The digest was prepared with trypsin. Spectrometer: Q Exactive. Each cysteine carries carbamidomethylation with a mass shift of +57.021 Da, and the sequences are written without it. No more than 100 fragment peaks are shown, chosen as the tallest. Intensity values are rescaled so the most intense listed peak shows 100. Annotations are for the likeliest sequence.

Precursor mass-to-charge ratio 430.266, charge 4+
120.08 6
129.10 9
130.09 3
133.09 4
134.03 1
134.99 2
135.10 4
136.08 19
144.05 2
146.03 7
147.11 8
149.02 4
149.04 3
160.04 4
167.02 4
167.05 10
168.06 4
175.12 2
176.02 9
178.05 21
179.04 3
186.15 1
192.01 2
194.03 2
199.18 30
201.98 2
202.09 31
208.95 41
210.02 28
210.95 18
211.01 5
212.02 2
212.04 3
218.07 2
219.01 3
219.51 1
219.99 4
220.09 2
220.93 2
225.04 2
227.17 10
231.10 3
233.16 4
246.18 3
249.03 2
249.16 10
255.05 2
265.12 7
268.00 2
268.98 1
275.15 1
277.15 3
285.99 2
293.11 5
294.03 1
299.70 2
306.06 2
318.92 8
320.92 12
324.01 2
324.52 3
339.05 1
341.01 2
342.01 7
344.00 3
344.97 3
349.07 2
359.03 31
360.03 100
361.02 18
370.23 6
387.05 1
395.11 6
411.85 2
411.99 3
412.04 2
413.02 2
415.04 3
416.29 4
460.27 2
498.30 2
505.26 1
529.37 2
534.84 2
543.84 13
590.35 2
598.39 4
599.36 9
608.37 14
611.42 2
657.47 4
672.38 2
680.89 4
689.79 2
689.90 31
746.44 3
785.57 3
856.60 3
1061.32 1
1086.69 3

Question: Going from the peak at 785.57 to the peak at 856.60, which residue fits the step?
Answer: Spacing 71.03 -> alanine (A), residue mass 71.04.

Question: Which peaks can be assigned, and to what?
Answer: 147.11 y(1), 246.18 y(2), 416.29 y(4), 529.37 y(5), 657.47 y(6), 785.57 y(7), 856.60 y(8), 1086.69 y(10), 543.84 y(10)(2+), 608.37 y(11)(2+), 689.90 y(12)(2+), 460.27 y(12)(3+), 746.44 y(13)(2+), 227.17 b(2), 129.10 y(1)-H2O, 130.09 y(1)-NH3, 534.84 y(10)-H2O(2+), 599.36 y(11)-H2O(2+), 680.89 y(12)-H2O(2+), 199.18 a(2), 136.08 immonium Y

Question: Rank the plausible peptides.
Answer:
- LLIYETEAKKIGLVK (prob. 0.99)

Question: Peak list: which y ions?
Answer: y1, y2, y4, y5, y6, y7, y8, y10, y11, y12 and y13.

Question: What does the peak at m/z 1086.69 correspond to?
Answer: For m/z 1086.69, the assignment is y(10): the last 10 residues (TEAKKIGLVK), charge 1+.